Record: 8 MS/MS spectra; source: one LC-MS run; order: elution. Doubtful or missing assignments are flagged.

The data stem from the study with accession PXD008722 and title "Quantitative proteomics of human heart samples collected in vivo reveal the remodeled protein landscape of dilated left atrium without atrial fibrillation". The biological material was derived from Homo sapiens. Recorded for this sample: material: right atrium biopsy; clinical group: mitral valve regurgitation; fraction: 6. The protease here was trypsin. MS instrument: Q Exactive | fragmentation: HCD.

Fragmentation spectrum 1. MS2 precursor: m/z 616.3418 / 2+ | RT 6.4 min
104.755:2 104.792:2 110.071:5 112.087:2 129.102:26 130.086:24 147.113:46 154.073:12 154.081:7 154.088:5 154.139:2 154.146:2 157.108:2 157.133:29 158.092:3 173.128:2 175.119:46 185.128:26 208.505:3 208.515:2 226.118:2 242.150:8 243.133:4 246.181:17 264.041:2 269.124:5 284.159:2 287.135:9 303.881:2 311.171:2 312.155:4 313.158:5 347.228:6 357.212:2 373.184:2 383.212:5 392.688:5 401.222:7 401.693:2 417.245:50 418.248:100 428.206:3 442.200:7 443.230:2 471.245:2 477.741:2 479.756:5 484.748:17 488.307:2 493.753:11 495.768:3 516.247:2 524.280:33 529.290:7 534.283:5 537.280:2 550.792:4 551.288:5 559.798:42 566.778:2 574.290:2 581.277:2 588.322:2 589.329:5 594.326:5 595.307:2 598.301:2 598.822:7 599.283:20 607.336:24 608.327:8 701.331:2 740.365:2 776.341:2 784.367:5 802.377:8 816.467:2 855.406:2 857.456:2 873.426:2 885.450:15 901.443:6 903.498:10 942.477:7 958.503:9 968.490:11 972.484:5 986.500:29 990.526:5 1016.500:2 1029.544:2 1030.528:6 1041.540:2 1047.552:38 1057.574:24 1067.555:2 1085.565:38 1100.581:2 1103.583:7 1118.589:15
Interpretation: LAGSSGR[Methyl]GGQTVK
Match confidence: good, 85%
Other contenders: anything else [speculative, 15%]
Cleavages seen: 9 of 12
Organism: Homo sapiens
Observed mass: 1230.669 Da
Residues the ladder does not order: G6-R7, G8-Q10
Peak assignments:
| m/z | ion |
|---|---|
| 129.102 | y1-H2O |
| 130.086 | y1-NH3 |
| 147.113 | y1 |
| 157.133 | a2 |
| 185.128 | b2 |
| 242.150 | b3 |
| 246.181 | y2 |
| 269.124 | internal GQT-H2O |
| 287.135 | internal GQT |
| 311.171 | b4-H2O |
| 347.228 | y3 |
| 443.230 | b10++ |
| 484.748 | b11-H2O++ |
| 493.753 | b11++ |
| 495.768 | y10++ |
| 524.280 | y11++ |
| 534.283 | b12-H2O++ |
| 550.792 | y12-H2O++ |
| 551.288 | y12-NH3++ |
| 559.798 | y12++ |
| 589.329 | y6 |
| 607.336 | prec-H2O++ |
| 740.365 | b9-NH3 |
| 816.467 | y8 |
| 857.456 | a10 |
| 885.450 | b10 |
| 903.498 | y9 |
| 958.503 | a11 |
| 968.490 | b11-H2O |
| 986.500 | b11 |
| 990.526 | y10 |
| 1029.544 | y11-H2O |
| 1030.528 | y11-NH3 |
| 1047.552 | y11 |
| 1057.574 | a12 |
| 1067.555 | b12-H2O |
| 1085.565 | b12 |
| 1100.581 | y12-H2O |
| 1118.589 | y12 |

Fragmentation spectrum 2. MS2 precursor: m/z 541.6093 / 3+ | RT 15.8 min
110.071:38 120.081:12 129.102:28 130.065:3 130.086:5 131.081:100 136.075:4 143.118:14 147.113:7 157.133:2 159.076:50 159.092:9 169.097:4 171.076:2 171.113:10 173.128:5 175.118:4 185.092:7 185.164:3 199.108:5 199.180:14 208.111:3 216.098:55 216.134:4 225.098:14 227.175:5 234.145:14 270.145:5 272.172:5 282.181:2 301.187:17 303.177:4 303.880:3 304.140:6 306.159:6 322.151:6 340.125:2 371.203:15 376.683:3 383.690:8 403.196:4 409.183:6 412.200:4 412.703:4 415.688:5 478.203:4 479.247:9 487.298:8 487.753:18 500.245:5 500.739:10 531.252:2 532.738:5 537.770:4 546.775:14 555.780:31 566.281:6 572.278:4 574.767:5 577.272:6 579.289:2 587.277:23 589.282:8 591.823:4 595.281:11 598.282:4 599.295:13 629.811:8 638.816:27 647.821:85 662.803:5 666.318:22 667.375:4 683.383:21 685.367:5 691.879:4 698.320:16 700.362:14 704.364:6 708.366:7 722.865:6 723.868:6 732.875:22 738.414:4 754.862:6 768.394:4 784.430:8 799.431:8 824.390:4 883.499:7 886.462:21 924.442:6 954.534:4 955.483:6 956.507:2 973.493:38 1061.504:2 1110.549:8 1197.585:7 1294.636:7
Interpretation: SAGLPSHSSVISQ[Deamidated]HSK
Match confidence: firm, 99%
Cleavages seen: 15 of 15
Organism: Homo sapiens
Observed mass: 1621.806 Da
Residues the ladder does not order: none
Peak assignments:
| m/z | ion |
|---|---|
| 110.071 | H immonium |
| 129.102 | y1-H2O |
| 130.086 | y1-NH3 |
| 131.081 | a2 |
| 143.118 | internal GL-CO |
| 147.113 | y1 |
| 159.076 | b2 |
| 171.113 | internal GL |
| 185.092 | internal PS |
| 216.098 | b3 |
| 216.134 | y2-H2O |
| 225.098 | internal SH |
| 234.145 | y2 |
| 304.140 | internal PSH-H2O |
| 322.151 | internal PSH |
| 371.203 | y3 |
| 409.183 | internal PSHS |
| 500.245 | y4 |
| 546.775 | y10-H2O++ |
| 555.780 | y10++ |
| 587.277 | y5 |
| 595.281 | internal PSHSSV |
| 599.295 | y11++ |
| 638.816 | y12-H2O++ |
| 647.821 | y12++ |
| 700.362 | y6 |
| 704.364 | y13++ |
| 723.868 | y14-H2O++ |
| 732.875 | y14++ |
| 768.394 | y15++ |
| 799.431 | y7 |
| 824.390 | b9 |
| 886.462 | y8 |
| 955.483 | y9-H2O |
| 973.493 | y9 |
| 1110.549 | y10 |
| 1197.585 | y11 |
| 1294.636 | y12 |

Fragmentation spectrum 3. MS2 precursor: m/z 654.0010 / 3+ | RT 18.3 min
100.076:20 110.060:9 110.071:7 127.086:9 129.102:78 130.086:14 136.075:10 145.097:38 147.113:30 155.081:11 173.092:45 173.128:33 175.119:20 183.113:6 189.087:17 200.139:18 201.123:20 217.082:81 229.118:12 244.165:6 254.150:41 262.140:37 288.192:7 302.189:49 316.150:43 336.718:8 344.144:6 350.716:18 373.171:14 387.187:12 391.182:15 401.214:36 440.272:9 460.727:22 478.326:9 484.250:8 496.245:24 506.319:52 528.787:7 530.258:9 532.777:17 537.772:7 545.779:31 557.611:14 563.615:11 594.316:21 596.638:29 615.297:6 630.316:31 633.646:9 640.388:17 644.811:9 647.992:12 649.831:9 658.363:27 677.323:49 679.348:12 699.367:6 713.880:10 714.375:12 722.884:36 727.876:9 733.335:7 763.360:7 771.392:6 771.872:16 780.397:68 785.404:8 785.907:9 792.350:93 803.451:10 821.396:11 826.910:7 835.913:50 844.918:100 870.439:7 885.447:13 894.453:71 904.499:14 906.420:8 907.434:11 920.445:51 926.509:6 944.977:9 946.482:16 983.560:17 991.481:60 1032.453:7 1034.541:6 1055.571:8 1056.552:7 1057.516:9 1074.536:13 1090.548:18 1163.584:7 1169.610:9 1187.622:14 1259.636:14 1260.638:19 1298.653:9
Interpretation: ATVEDEKLQGK[Dimethyl]INDEDK
Match confidence: good, 85%
Other contenders: anything else [speculative, 15%]
Cleavages seen: 13 of 16
Organism: Homo sapiens
Observed mass: 1958.981 Da
Residues the ladder does not order: G10-K11, I12-D14
Peak assignments:
| m/z | ion |
|---|---|
| 129.102 | y1-H2O |
| 130.086 | y1-NH3 |
| 145.097 | a2 |
| 147.113 | y1 |
| 155.081 | b2-H2O |
| 173.092 | b2 |
| 244.165 | a3 |
| 254.150 | b3-H2O |
| 262.140 | y2 |
| 344.144 | internal VED |
| 373.171 | y3-H2O |
| 387.187 | b7++ |
| 391.182 | y3 |
| 537.772 | y9++ |
| 563.615 | y14+++ |
| 594.316 | y10++ |
| 596.638 | y15+++ |
| 630.316 | y16+++ |
| 647.992 | prec-H2O+++ |
| 658.363 | y11++ |
| 713.880 | y12-H2O++ |
| 714.375 | y12-NH3++ |
| 722.884 | y12++ |
| 733.335 | y6 |
| 771.392 | y13-H2O++ |
| 780.397 | y13++ |
| 785.404 | b14++ |
| 785.907 | b14++ iso1 |
| 835.913 | y14-H2O++ |
| 844.918 | y14++ |
| 885.447 | y15-H2O++ |
| 894.453 | y15++ |
| 907.434 | b16++ |
| 944.977 | y16++ |
| 946.482 | y8 |
| 1057.516 | y9-NH3 |
| 1074.536 | y9 |
| 1169.610 | y10-H2O |
| 1187.622 | y10 |

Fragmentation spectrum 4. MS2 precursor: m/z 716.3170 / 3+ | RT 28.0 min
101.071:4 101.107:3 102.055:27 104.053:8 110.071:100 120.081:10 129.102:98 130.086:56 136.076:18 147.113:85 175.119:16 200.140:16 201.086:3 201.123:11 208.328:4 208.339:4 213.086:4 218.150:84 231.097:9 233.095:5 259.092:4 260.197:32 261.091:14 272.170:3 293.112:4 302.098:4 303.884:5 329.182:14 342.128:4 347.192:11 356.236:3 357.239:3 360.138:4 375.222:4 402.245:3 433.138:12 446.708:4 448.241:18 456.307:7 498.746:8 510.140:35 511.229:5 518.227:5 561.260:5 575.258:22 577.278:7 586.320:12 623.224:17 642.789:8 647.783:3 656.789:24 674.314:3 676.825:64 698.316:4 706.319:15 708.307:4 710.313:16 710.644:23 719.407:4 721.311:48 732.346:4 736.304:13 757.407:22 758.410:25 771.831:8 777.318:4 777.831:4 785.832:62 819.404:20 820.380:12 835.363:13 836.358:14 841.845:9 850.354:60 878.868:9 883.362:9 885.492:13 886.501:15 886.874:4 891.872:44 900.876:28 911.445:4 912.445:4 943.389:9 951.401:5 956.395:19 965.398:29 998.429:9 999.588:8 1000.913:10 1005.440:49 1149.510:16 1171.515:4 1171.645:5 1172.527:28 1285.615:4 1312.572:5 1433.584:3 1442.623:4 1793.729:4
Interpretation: HDC[Carbamidomethyl]D[Dehydrated]LLREQYEEETEAK
Match confidence: tentative, 45%
Other contenders: HD[Dehydrated]C[Carbamidomethyl]DLLREQYEEETEAK [tentative, 45%]
Too few site-determining ions to place the modification firmly.
Observed mass: 2145.929 Da
Peak assignments, assuming the first:
| m/z | ion |
|---|---|
| 101.071 | Q immonium |
| 101.107 | K immonium |
| 102.055 | E immonium |
| 110.071 | H immonium |
| 129.102 | y1-H2O |
| 130.086 | y1-NH3 |
| 136.076 | Y immonium |
| 147.113 | y1 |
| 200.140 | y2-H2O |
| 201.086 | internal EA |
| 201.123 | y2-NH3 |
| 213.086 | internal ET-H2O |
| 218.150 | y2 |
| 231.097 | internal ET |
| 259.092 | internal EE |
| 293.112 | internal YE |
| 329.182 | y3-H2O |
| 342.128 | internal EET-H2O |
| 347.192 | y3 |
| 360.138 | internal EET |
| 446.708 | b7++ |
| 448.241 | y4 |
| 510.140 | b4 |
| 511.229 | b8++ |
| 575.258 | b9++ |
| 577.278 | y5 |
| 623.224 | b5 |
| 647.783 | b10-H2O++ |
| 656.789 | b10++ |
| 706.319 | y6 |
| 708.307 | a6 |
| 710.313 | prec-H2O+++ |
| 710.644 | prec-NH3+++ |
| 721.311 | b11++ |
| 736.304 | b6 |
| 777.318 | b12-NH3++ |
| 785.832 | b12++ |
| 819.404 | y13++ |
| 835.363 | y7 |
| 841.845 | b13-NH3++ |
| 850.354 | b13++ |
| 891.872 | b14-H2O++ |
| 900.876 | b14++ |
| 956.395 | b15-H2O++ |
| 965.398 | b15++ |
| 998.429 | y8 |
| 1000.913 | b16++ |
| 1005.440 | y16++ |
| 1149.510 | b9 |
| 1312.572 | b10 |

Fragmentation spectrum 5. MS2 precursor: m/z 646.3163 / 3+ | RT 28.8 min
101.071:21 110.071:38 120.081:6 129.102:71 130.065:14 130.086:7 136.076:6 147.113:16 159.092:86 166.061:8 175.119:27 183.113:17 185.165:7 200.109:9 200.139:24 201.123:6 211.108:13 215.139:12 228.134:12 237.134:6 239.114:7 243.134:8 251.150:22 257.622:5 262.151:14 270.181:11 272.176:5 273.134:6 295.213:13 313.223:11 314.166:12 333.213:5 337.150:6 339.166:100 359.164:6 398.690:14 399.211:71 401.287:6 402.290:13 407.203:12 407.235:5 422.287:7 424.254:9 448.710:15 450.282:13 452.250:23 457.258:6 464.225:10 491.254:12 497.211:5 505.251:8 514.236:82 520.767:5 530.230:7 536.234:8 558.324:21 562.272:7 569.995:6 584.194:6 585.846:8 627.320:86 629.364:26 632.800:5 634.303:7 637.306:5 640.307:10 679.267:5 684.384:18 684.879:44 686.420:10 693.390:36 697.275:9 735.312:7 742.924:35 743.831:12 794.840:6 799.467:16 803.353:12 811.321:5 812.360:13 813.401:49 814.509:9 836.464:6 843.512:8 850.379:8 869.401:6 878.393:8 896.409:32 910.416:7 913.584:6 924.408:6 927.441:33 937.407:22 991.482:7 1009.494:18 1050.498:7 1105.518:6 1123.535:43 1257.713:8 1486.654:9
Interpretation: AKLHTDDDLNWLDHSR picked at isotope +1
Match confidence: firm, 99%
Cleavages seen: 11 of 15
Organism: Homo sapiens
Observed mass: 1935.927 Da (M+1 peak)
Residues the ladder does not order: A1-K2, T5-D8
Peak assignments:
| m/z | ion |
|---|---|
| 110.071 | H immonium |
| 159.092 | W immonium |
| 175.119 | y1 |
| 183.113 | b2-NH3 |
| 200.109 | y3++ |
| 200.139 | b2 |
| 228.134 | internal LN |
| 239.114 | internal HT |
| 251.150 | internal LH |
| 257.622 | y4++ |
| 262.151 | y2 |
| 295.213 | b3-H2O |
| 313.223 | b3 |
| 314.166 | y5++ |
| 398.690 | y6-NH3++ |
| 399.211 | y3 |
| 407.203 | y6++ |
| 422.287 | a4 |
| 448.710 | b8++ |
| 450.282 | b4 |
| 464.225 | y7++ |
| 497.211 | y4-NH3 |
| 505.251 | b9++ |
| 514.236 | y4 |
| 520.767 | y8++ |
| 562.272 | b10++ |
| 627.320 | y5 |
| 640.307 | prec-NH3+++ |
| 735.312 | y12-NH3++ |
| 743.831 | y12++ |
| 803.353 | y13-H2O++ |
| 812.360 | y13++ |
| 813.401 | y6 |
| 878.393 | b8-H2O |
| 896.409 | b8 |
| 910.416 | y7-NH3 |
| 927.441 | y7 |
| 991.482 | b9-H2O |
| 1009.494 | b9 |
| 1105.518 | b10-H2O |
| 1123.535 | b10 |
| 1486.654 | y12 |

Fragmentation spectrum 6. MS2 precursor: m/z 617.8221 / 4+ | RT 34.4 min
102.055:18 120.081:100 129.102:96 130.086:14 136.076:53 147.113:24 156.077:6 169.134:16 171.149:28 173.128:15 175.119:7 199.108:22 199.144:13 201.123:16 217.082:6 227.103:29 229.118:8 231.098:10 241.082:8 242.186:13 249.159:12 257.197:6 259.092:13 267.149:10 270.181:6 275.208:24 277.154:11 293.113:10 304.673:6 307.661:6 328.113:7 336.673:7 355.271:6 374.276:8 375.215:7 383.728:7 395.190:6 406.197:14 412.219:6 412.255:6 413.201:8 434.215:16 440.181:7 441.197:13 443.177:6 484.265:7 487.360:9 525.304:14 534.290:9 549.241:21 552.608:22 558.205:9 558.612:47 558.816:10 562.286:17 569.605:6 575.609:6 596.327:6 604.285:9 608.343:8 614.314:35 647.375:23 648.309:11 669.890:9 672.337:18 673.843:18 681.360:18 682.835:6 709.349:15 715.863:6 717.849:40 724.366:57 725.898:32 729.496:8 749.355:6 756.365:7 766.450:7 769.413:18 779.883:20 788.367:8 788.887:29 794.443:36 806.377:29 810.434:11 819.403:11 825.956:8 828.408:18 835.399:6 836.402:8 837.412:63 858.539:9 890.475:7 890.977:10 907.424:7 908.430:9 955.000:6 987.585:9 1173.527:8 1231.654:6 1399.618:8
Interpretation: EESLVEELSPASEKKPVPPSEGK picked at isotope +2
Match confidence: good, 90%
Cleavages seen: 9 of 22
Organism: Homo sapiens
Observed mass: 2467.259 Da (M+2 peak)
Residues the ladder does not order: S3-V5, P10-K15, P16-V17, P18-G22
Peak assignments:
| m/z | ion |
|---|---|
| 102.055 | a1 |
| 129.102 | y1-H2O |
| 130.086 | y1-NH3 |
| 147.113 | y1 |
| 231.098 | a2 |
| 241.082 | b2-H2O |
| 259.092 | b2 |
| 307.661 | y6++ |
| 328.113 | b3-H2O |
| 441.197 | b4-H2O |
| 484.265 | y14+++ |
| 525.304 | y10-NH3++ |
| 614.314 | y6 |
| 725.898 | y14++ |
| 756.365 | b14-NH3++ |
| 769.413 | y15++ |
| 810.434 | y8 |
| 825.956 | y16++ |
| 890.475 | y17++ |
| 890.977 | y17++ iso1 |
| 955.000 | y18++ |

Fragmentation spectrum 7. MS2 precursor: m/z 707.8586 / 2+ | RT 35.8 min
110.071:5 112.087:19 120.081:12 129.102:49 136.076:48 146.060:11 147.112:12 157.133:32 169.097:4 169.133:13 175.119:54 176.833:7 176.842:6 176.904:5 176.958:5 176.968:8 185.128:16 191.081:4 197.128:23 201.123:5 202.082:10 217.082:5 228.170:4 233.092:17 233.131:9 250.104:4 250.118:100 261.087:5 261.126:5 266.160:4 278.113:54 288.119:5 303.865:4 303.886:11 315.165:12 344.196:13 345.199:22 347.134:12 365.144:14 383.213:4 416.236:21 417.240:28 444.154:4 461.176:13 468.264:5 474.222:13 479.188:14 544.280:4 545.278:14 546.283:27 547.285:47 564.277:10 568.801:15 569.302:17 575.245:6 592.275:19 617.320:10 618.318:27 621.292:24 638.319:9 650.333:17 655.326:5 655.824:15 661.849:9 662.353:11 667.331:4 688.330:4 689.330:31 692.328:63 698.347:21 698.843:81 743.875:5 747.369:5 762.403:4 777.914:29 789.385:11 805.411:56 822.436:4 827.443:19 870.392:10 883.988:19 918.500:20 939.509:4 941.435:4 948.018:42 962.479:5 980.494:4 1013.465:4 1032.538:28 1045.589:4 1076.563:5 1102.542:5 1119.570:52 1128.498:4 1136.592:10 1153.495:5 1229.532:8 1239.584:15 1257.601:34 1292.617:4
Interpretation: NYSNLLAFC[Carbamidomethyl]RR picked at isotope +1
Match confidence: firm, 99%
Cleavages seen: 7 of 10
Organism: Homo sapiens
Observed mass: 1413.703 Da (M+1 peak)
Residues the ladder does not order: L6-A7, F8-R10
Peak assignments:
| m/z | ion |
|---|---|
| 112.087 | R-NH3 immonium |
| 120.081 | F immonium |
| 136.076 | Y immonium |
| 157.133 | internal LA-CO |
| 175.119 | y1 |
| 185.128 | internal LA |
| 202.082 | internal SN |
| 250.118 | a2 |
| 261.087 | b2-NH3 |
| 278.113 | b2 |
| 315.165 | internal SNL |
| 347.134 | b3-H2O |
| 365.144 | b3 |
| 461.176 | b4-H2O |
| 468.264 | y7++ |
| 474.222 | y3-NH3 |
| 479.188 | b4 |
| 564.277 | a5 |
| 568.801 | y9++ |
| 569.302 | y9++ iso1 |
| 575.245 | b5-NH3 |
| 592.275 | b5 |
| 621.292 | y4-NH3 |
| 638.319 | y4 |
| 650.333 | y10++ |
| 688.330 | b6-NH3 |
| 689.330 | b6-NH3 iso1 |
| 692.328 | y5-NH3 |
| 698.347 | prec-H2O++ |
| 698.843 | prec-NH3++ |
| 805.411 | y6-NH3 |
| 822.436 | y6 |
| 918.500 | y7-NH3 |
| 1032.538 | y8-NH3 |
| 1119.570 | y9-NH3 |
| 1136.592 | y9 |
| 1239.584 | b10 |

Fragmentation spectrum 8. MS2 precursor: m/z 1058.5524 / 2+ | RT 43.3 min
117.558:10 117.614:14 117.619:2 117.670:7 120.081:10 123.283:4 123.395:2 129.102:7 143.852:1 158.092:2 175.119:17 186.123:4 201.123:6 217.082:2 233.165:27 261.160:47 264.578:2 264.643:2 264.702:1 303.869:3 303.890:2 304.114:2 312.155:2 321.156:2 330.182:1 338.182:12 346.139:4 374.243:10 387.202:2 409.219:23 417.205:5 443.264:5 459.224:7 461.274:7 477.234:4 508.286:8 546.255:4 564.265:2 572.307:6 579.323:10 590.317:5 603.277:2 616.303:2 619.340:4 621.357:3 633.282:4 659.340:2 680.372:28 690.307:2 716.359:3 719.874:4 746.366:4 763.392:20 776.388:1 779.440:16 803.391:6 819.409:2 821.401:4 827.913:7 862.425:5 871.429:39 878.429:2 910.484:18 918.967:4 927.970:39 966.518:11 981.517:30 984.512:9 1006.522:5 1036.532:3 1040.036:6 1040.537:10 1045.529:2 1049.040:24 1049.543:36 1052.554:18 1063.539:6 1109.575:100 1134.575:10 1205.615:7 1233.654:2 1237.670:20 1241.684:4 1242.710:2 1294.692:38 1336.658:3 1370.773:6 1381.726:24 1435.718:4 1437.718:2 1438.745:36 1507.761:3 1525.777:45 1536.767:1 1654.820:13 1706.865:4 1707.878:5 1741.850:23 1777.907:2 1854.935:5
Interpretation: FLLSESGSGKGAAMVTAVAYR picked at isotope +1
Match confidence: firm, 99%
Cleavages seen: 20 of 20
Organism: Homo sapiens
Observed mass: 2115.090 Da (M+1 peak)
Residues the ladder does not order: none
Peak assignments:
| m/z | ion |
|---|---|
| 120.081 | F immonium |
| 158.092 | y1-NH3 |
| 175.119 | y1 |
| 186.123 | internal GK |
| 201.123 | internal LS |
| 217.082 | internal SE |
| 233.165 | a2 |
| 261.160 | b2 |
| 304.114 | internal SES |
| 321.156 | y2-NH3 |
| 338.182 | y2 |
| 374.243 | b3 |
| 409.219 | y3 |
| 443.264 | b4-H2O |
| 461.274 | b4 |
| 508.286 | y4 |
| 572.307 | b5-H2O |
| 579.323 | y5 |
| 590.317 | b5 |
| 619.340 | y12++ |
| 659.340 | b6-H2O |
| 680.372 | y6 |
| 716.359 | b7-H2O |
| 719.874 | y15++ |
| 763.392 | y16++ |
| 779.440 | y7 |
| 803.391 | b8-H2O |
| 821.401 | b8 |
| 827.913 | y17++ |
| 862.425 | y18-H2O++ |
| 871.429 | y18++ |
| 878.429 | b9 |
| 910.484 | y8 |
| 918.967 | y19-H2O++ |
| 927.970 | y19++ |
| 981.517 | y9 |
| 984.512 | y20++ |
| 1006.522 | b10 |
| 1045.529 | b11-H2O |
| 1049.040 | prec-H2O++ |
| 1049.543 | prec-NH3++ |
| 1052.554 | y10 |
| 1063.539 | b11 |
| 1109.575 | y11 |
| 1134.575 | b12 |
| 1205.615 | b13 |
| 1237.670 | y12 |
| 1294.692 | y13 |
| 1336.658 | b14 |
| 1381.726 | y14 |
| 1435.718 | b15 |
| 1438.745 | y15 |
| 1507.761 | y16-H2O |
| 1525.777 | y16 |
| 1536.767 | b16 |
| 1654.820 | y17 |
| 1706.865 | b18 |
| 1707.878 | b18 iso1 |
| 1741.850 | y18 |
| 1777.907 | b19 |
| 1854.935 | y19 |